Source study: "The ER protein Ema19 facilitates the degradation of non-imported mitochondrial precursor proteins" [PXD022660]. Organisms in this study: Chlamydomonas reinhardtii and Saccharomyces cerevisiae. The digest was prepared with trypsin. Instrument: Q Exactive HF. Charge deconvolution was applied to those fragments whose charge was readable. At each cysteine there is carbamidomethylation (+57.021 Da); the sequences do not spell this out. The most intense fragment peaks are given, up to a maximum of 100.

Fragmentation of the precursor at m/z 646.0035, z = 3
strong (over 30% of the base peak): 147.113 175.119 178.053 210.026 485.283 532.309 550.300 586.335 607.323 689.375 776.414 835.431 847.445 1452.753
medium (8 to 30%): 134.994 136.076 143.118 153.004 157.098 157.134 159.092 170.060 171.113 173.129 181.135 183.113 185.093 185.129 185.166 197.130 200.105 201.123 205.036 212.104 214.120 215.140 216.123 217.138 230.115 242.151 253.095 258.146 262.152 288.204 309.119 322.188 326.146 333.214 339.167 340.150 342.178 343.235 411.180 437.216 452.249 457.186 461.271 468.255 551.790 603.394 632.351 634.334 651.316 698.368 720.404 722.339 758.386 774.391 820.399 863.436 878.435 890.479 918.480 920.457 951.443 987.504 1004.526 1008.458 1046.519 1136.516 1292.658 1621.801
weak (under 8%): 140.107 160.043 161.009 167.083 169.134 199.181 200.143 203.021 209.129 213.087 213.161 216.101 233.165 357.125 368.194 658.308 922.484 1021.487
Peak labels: 835.431 is b8; 532.309 is y5; 147.113 is y1; 550.300 is b5; 607.323 is b6; 437.216 is b4; 326.146 is internal PNN; 890.479 is y8; 333.214 is y3; 1004.526 is y9; 322.188 is b3; 720.404 is b7; 157.134 is a2; 1046.519 is b10; 258.146 is y5-NH3 2+; 185.129 is b2; 461.271 is y4; 457.186 is internal PNNM; 987.504 is y9-NH3
First choice: LAHDLGLDPNNMIAQSVK
Posterior probability: 99%
Could also be: none in contention
Theoretical neutral mass: 1934.9884 Da | Intensity explained: 26% | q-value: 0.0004 | Source protein: Serine/threonine-protein kinase TOR1 (TOR1, P35169) | Position in protein: 1674-1691